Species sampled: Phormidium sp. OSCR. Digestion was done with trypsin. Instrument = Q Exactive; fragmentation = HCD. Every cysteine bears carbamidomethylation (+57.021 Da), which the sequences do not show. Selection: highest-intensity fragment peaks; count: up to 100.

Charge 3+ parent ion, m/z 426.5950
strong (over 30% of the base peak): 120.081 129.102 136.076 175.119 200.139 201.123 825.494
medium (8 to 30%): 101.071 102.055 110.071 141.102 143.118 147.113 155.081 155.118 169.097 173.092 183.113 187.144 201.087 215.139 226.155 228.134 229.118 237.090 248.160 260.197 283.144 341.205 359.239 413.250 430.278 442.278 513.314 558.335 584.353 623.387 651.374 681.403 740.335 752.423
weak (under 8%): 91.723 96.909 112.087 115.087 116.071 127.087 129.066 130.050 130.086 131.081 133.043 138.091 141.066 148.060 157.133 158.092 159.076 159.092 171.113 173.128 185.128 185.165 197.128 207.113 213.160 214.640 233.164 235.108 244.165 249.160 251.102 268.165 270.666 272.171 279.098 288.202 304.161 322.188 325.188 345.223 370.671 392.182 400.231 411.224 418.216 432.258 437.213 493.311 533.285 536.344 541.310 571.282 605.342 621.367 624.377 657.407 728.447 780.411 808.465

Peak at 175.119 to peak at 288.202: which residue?
Difference 113.083, in line with leucine or isoleucine (L/I) (residue mass 113.084).

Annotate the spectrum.
imm(Q) = 101.07, imm(R-NH3) = 112.09, y1-NH3 = 158.09, y1 = 175.12, a2 = 200.14, b2 = 228.13, int. PAV = 268.17, y2 = 288.20, b3 = 325.19, y3 = 359.24, y8++ = 413.25, y4 = 430.28, int. PKPAV = 493.31, y5-NH3 = 541.31, y5 = 558.34, b6 = 621.37, y6 = 657.41, y7 = 728.45, y8-NH3 = 808.47, y8 = 825.49

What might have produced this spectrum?
NLPKPAVQAALR [firm]

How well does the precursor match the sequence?
Error +1.3 ppm vs. calculated m/z 426.5945.